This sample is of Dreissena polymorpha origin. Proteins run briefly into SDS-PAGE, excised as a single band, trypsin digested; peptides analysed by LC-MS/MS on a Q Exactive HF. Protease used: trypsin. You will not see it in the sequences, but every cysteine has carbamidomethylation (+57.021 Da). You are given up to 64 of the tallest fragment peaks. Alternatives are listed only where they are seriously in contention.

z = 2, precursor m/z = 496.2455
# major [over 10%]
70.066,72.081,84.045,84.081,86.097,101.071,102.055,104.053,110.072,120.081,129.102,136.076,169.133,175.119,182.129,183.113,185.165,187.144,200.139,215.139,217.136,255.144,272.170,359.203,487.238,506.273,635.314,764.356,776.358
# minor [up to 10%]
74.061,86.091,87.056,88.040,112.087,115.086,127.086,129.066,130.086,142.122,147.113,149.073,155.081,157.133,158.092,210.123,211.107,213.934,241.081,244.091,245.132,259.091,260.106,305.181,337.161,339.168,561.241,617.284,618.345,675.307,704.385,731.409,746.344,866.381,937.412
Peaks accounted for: 175.12: y(1), 272.17: y(2), 359.20: y(3), 506.27: y(4), 635.31: y(5), 764.36: y(6), 158.09: y(1)-NH3, 255.14: y(2)-NH3, 746.34: y(6)-H2O, 210.12: b(2)-H2O, 211.11: b(2)-NH3, 339.17: b(3)-H2O, 101.07: a(1), 200.14: a(2), 487.24: p-H2O(2+), 70.07: imm. P, 72.08: imm. V, 84.05: imm. E-H2O, 102.06: imm. E, 112.09: imm. R-NH3, 120.08: imm. F
Best candidate: QVEEFSPR
Posterior probability: 0.99
Mods: none
Monoisotopic mass: 990.4771 Da
Precursor error: -0.6 ppm
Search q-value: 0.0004
Protein's organism: Dreissena polymorpha
Observed mass: 990.476 Da
Order not fixed by the main ion series: Q1-V2